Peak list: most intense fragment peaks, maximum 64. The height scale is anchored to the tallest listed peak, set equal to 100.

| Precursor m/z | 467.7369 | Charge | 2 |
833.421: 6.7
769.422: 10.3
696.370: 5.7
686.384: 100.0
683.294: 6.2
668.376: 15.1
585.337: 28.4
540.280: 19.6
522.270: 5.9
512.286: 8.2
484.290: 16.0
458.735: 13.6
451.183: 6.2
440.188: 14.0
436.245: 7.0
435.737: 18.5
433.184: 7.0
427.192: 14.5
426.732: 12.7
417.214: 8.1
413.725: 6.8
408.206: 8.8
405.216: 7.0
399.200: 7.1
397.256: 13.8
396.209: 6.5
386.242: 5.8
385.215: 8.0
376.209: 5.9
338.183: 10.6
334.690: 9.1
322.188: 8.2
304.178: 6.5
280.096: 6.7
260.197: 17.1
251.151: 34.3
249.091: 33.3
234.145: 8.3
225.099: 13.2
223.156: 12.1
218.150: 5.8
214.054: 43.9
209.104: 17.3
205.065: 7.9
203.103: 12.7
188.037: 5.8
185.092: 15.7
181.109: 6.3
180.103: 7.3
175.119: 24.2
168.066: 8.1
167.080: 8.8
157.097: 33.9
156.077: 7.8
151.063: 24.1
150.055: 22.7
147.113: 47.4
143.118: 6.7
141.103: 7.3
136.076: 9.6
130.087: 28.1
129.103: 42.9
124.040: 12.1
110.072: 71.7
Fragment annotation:
m/z 147.113: y(1) +K
m/z 260.197: y(2) +L
m/z 397.256: y(3) +H
m/z 484.290: y(4) +S
m/z 585.337: y(5) +T
m/z 686.384: y(6) +T
m/z 833.421: y(7) +M[Oxidation]
m/z 417.214: y(7)++
m/z 249.091: b(2) +TM[Oxidation]
m/z 451.183: b(4) +TT
m/z 129.103: y(1)-H2O
m/z 130.087: y(1)-NH3
m/z 668.376: y(6)-H2O
m/z 334.690: y(6)-H2O++
m/z 769.422: y(7)-CH4SO
m/z 385.215: y(7)-CH4SO++
m/z 408.206: y(7)-H2O++
m/z 185.092: b(2)-CH4SO
m/z 435.737: prec-CH4SO++
m/z 458.735: prec-H2O++
m/z 203.103: internal TT
m/z 223.156: internal HL-CO
m/z 225.099: internal SH
m/z 251.151: internal HL
m/z 338.183: internal SHL
m/z 427.192: internal TTSH
m/z 110.072: immonium H
Best hit: TM[Oxidation]TTSHLK
Estimated probability: 0.99
Also possible: none close
Modified residues: oxidation on M2 | Formula: C38H67N11O14S | Monoisotopic mass: 933.4590 Da | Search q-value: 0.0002 | Observed mass: 933.459 Da

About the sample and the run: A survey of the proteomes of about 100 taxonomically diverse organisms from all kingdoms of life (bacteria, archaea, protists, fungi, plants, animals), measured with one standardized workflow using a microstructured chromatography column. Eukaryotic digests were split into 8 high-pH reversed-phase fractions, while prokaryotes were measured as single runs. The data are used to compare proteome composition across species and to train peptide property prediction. Recorded for this sample: organism: Gallus gallus; fraction: high-pH fraction 7. Proteins were digested with trypsin. Fragmentation was carried out by HCD, with Q Exactive as the instrument.